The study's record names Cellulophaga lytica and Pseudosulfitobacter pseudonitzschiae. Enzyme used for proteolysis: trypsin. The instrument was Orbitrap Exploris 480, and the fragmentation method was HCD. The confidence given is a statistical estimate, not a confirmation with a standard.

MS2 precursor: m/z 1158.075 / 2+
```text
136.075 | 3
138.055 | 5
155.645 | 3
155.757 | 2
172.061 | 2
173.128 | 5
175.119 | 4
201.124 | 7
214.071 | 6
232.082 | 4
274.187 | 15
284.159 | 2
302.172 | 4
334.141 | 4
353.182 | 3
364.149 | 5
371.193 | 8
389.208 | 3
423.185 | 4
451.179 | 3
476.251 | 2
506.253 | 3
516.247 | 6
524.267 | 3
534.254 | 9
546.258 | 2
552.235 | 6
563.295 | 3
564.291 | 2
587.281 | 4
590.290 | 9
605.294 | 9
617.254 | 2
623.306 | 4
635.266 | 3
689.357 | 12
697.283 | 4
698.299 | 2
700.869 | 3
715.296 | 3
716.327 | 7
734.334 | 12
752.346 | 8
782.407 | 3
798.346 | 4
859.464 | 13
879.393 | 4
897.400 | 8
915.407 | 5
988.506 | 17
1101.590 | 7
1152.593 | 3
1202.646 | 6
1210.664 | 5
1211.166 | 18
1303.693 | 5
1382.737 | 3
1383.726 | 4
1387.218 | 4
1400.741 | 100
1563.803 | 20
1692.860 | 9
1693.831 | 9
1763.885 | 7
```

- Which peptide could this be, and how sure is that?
  TVTSYAEYPTTIEGIVNSDVR (almost certain)

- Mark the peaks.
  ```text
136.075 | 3 Imm-Y
138.055 | 5 n/a
155.645 | 3 n/a
155.757 | 2 n/a
172.061 | 2 n/a
173.128 | 5 a2
175.119 | 4 y1
201.124 | 7 b2
214.071 | 6 n/a
232.082 | 4 n/a
274.187 | 15 y2
284.159 | 2 b3-18
302.172 | 4 b3
334.141 | 4 n/a
353.182 | 3 n/a
364.149 | 5 int. YAE
371.193 | 8 b4-18
389.208 | 3 b4
423.185 | 4 int. TSYA
451.179 | 3 n/a
476.251 | 2 y4
506.253 | 3 n/a
516.247 | 6 n/a
524.267 | 3 n/a
534.254 | 9 b5-18
546.258 | 2 n/a
552.235 | 6 n/a
563.295 | 3 n/a
564.291 | 2 n/a
587.281 | 4 n/a
590.290 | 9 y5
605.294 | 9 b6-18
617.254 | 2 n/a
623.306 | 4 b6
635.266 | 3 n/a
689.357 | 12 y6
697.283 | 4 n/a
698.299 | 2 n/a
700.869 | 3 y13^2
715.296 | 3 n/a
716.327 | 7 n/a
734.334 | 12 b7-18
752.346 | 8 b7
782.407 | 3 y14^2
798.346 | 4 n/a
859.464 | 13 y8
879.393 | 4 n/a
897.400 | 8 b8-18
915.407 | 5 b8
988.506 | 17 y9
1101.590 | 7 y10
1152.593 | 3 n/a
1202.646 | 6 y11
1210.664 | 5 n/a
1211.166 | 18 n/a
1303.693 | 5 y12
1382.737 | 3 y13-18
1383.726 | 4 y13-17
1387.218 | 4 n/a
1400.741 | 100 y13
1563.803 | 20 y14
1692.860 | 9 y15
1693.831 | 9 n/a
1763.885 | 7 y16
```

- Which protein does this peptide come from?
  Efflux transporter, RND family, MFP subunit (Celly_2349, F0RGW4, Cellulophaga lytica), residues 47 to 67.

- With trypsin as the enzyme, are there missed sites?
  No missed cleavages.

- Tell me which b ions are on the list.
  b2, b3, b4, b6, b7 and b8.

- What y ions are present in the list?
  y1, y2, y4, y5, y6, y8, y9, y10, y11, y12, y13, y14, y15 and y16.